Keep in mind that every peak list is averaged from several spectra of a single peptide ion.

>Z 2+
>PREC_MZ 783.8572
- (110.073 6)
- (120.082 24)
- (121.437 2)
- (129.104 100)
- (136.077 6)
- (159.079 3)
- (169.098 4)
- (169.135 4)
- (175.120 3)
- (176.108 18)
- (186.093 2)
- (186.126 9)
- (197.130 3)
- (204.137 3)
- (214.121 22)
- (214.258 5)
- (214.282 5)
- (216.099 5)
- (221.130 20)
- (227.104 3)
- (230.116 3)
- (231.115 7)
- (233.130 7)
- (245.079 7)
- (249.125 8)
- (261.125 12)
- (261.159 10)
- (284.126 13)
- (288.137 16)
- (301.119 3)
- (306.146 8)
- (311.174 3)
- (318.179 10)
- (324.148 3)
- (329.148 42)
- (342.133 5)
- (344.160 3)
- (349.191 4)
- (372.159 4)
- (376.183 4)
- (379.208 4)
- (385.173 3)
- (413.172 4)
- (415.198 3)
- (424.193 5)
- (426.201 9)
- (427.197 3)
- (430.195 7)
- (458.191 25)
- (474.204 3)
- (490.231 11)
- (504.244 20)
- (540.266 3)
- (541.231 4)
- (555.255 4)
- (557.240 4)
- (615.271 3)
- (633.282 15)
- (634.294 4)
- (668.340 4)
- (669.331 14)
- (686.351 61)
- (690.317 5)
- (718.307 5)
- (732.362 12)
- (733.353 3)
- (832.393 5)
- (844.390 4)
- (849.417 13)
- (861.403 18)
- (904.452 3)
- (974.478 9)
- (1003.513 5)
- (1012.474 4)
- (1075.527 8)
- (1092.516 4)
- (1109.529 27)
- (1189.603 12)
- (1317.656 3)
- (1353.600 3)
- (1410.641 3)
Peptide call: [Carbamidomethyl]-VGDEPYYPVNDNK
Confidence: 99%
Other contenders: none
Share of listed intensity explained: 58%; Bonds covered: 10 of 12; Protein match: UDP-galactopyranose mutase (glf, P37747); Residues: 305-317; Species: Escherichia coli
Ion assignments:
* 129.104 = a1+
* 136.077 = Imm-Y
* 169.135 = internal PV-CO
* 186.126 = a2+
* 197.130 = internal PV
* 214.121 = b2+
* 227.104 = internal EP
* 233.130 = internal PY-CO
* 245.079 = internal DE
* 261.125 = internal PY
* 261.159 = y2+
* 311.174 = internal PVN
* 329.148 = b3+
* 342.133 = internal DEP
* 376.183 = y3+
* 424.193 = internal PYY
* 426.201 = internal PVND
* 427.197 = internal PVND isotope
* 430.195 = a4+
* 458.191 = b4+
* 490.231 = y4+
* 555.255 = b5+
* 668.340 = y6-H2O+
* 669.331 = y6-NH3+
* 686.351 = y6+
* 690.317 = a6+
* 718.307 = b6+
* 832.393 = y7-NH3+
* 849.417 = y7+
* 1012.474 = y8+
* 1092.516 = y9-NH3+
* 1109.529 = y9+
* 1353.600 = y11+
* 1410.641 = y12+

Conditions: The sample comes from Escherichia coli. Peptides were fragmented with HCD.